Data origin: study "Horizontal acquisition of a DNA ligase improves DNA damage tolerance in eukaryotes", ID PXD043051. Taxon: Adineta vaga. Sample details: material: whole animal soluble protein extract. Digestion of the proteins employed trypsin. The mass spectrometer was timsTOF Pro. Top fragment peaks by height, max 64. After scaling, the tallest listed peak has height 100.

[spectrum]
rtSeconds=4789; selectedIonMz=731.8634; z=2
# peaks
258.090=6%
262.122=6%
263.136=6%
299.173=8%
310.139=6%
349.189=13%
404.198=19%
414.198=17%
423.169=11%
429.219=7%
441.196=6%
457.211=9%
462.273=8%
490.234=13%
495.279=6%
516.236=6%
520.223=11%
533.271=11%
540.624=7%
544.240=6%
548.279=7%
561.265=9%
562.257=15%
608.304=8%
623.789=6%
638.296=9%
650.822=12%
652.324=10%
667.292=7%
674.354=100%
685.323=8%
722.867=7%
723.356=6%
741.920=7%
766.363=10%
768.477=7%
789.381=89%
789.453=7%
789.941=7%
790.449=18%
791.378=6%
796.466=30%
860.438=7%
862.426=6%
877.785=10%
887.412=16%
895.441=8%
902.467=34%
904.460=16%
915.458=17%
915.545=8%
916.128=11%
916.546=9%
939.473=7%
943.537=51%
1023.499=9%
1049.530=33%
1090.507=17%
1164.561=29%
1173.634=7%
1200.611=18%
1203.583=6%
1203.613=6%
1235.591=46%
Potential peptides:
1. NIADFIDPDIMAK [high]
PTMs: none | Elemental formula: C65H103N15O21S | Monoisotopic mass: 1461.7174 Da | Explained intensity: 46% | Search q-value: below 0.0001 | Protein: Nucleolar GTP-binding protein 1 (EDS130_LOCUS16968, A0A814FVK8) | Protein positions: 441-453 | Precursor neutral mass: 1461.712 Da | Order taken from the database: N1-I2, P8-D9, M11-K13
Peak annotations:
299.173	b3
349.189	y3
414.198	b4
441.196	internal IDPD
457.211	internal PDIM
462.273	y4
533.271	a5
544.240	b5-NH3
561.265	b5
674.354	b6
722.867	precursor-H2O++
723.356	precursor-NH3++
789.381	b7
902.467	y8
1049.530	y9
1164.561	y10
1235.591	y11
Probably co-isolated: YPLGFTFSFPC[Carbamidomethyl]K (2+), giving y3 404.198, y5 638.296, y9 1090.507, y10 1203.583